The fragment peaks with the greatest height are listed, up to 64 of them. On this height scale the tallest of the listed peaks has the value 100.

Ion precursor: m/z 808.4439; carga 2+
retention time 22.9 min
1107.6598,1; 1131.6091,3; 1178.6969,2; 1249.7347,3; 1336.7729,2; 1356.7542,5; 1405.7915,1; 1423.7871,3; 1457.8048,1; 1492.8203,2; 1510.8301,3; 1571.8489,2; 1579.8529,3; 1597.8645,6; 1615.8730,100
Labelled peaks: {"b11": 1107.6598, "y12": 1131.6091, "b12": 1178.6969, "b13": 1249.7347, "b14": 1336.7729, "y14": 1356.7542, "b15-H2O": 1405.7915, "b15": 1423.7871, "y15": 1457.8048, "b16-H2O": 1492.8203, "b16": 1510.8301, "precursor": 1615.8730}
Plausible peptides:
#1 GTTPKPKRAAVAASSSS - 99%
PTMs: none | Chemical formula: C67H118N22O24 | Precursor error: +2.7 ppm | Matched intensity: 92% | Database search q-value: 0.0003

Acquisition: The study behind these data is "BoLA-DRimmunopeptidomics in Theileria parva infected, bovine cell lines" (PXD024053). Sample from Bos taurus. These are peptides measured without any protease digest.